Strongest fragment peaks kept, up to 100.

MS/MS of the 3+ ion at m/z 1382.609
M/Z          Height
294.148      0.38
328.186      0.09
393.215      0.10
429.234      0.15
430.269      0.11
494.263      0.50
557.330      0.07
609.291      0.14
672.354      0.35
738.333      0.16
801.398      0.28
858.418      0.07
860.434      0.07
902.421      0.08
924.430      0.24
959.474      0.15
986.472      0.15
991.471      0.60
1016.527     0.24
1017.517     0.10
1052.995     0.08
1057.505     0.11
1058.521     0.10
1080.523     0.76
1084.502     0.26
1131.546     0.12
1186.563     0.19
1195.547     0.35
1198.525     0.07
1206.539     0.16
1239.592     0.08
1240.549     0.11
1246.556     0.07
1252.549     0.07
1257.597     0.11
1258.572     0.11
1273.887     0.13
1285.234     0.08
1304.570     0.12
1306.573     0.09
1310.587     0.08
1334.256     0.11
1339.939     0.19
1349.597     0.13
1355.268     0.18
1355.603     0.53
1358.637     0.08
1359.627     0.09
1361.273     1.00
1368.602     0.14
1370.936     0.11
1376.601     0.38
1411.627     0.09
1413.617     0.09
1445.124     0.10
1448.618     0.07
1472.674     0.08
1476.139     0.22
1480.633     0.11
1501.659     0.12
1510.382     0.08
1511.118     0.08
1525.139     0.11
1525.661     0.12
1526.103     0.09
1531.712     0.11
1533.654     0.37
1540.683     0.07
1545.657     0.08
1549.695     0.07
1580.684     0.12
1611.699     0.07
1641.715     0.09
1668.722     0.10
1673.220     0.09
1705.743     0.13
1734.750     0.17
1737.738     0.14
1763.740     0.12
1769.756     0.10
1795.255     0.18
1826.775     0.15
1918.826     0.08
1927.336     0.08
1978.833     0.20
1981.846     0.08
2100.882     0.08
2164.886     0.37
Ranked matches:
  VEVTKDEGQAEATNM[Oxidation]DEDADGKKEQTDDGVSVEDTVM[Oxidation]K | firm, 99%
Elemental formula: C165H269N45O75S2
Theoretical neutral mass: 4144.8060 Da
Share of listed intensity explained: 71%
Backbone bonds with an ion: 27 of 37
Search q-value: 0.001
Observed mass: 4144.805 Da
Order not shown by the fragments: V1-E2, M15-D16, E17-D18, A19-D20, G21-K23, E24-Q25, G29-V30, S31-V32, M37-K38
Ions assigned: y2 294.15, y3 393.22, y4 494.26, y5 609.29, y6 738.33, y8 924.43, y10 1080.52, y11 1195.55, y12 1310.59, y13 1411.63, y15 1668.72, y18²⁺ 991.47, y20²⁺ 1084.50, y22²⁺ 1206.54, y26²⁺ 1445.12, y27²⁺ 1480.63, y29²⁺ 1580.68, y31²⁺ 1673.22, y32²⁺ 1737.74, y33²⁺ 1795.26, y36³⁺ 1306.57, b3 328.19, b4 429.23, b5 557.33, b6 672.35, b7 801.40, b8 858.42, b9 986.47, b10 1057.51, b11 1186.56, b12 1257.60, b13 1358.64, b14 1472.67, b16 1734.75, b18 1978.83, b20 2164.89, b27²⁺ 1476.14, b28²⁺ 1533.65, b30²⁺ 1611.70, b34²⁺ 1826.78, y8-CH4SO 860.43, y10-CH4SO 1016.53, y11-CH4SO 1131.55, y18-CH4SO²⁺ 959.47, y32-CH4SO²⁺ 1705.74, b12-H2O 1239.59, b20-CH4SO 2100.88, b28-NH3²⁺ 1525.14, precursor-CH4SO³⁺ 1361.27, precursor-H2O³⁺ 1376.60

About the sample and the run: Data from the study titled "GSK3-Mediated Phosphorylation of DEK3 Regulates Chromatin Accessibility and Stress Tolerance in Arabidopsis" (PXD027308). The sample was prepared from Arabidopsis thaliana. The study asks how GSK3 (ASKβ/AtSK31)-mediated phosphorylation of the chromatin protein DEK3 at T313 changes nuclear DEK3 protein complexes in Arabidopsis. GFP immunoprecipitations from cross-linked nuclear extracts of seedlings expressing wild-type DEK3-GFP, phospho-null T313A or phospho-mimic T313D DEK3-GFP were compared with untagged Col-0 controls, in three batches. The sample: material: seedling nuclei; time: 10 days old; genotype: DEK3-GFP wild type; treatment: GFP immunoprecipitation; extract: anti-GFP pull-down of cross-linked nuclear extract. Cleaved with trypsin. Instrument: Q Exactive; fragmentation: HCD.